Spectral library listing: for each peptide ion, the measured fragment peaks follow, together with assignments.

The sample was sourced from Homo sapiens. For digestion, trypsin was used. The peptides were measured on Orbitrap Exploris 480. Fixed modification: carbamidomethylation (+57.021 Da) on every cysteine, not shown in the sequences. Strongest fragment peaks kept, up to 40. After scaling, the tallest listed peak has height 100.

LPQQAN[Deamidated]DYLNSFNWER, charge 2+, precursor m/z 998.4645
115.087 8
175.119 16 y1
183.148 16 a2
198.124 8 PQ-CO internal
211.142 12 b2
226.119 36 PQ internal
240.098 8
304.162 6 y2
321.192 8 b3-H2O
339.201 9 b3
354.178 30 PQQ internal
356.212 9
425.210 16
467.261 14 b4
490.241 7 y3
510.304 7
538.291 10
540.231 8
604.281 11 y4
655.269 6 PQQAN[Deamidated]D internal
751.352 10 y5
820.361 9
838.384 20 y6
884.385 16 y14-H2O++
924.396 11
933.409 20 y15-NH3++
941.921 32 y15++
952.428 35 y7
989.451 6 parent-H2O++
1065.511 23 y8
1228.575 59 y9
1343.602 57 y10
1440.607 10 y11-H2O
1458.628 100 y11
1511.645 6 y12-H2O
1529.666 77 y12
1640.700 19 y13-NH3
1657.724 35 y13
1768.757 15 y14-NH3
1785.782 16 y14
Confidence in the match: secure, 99%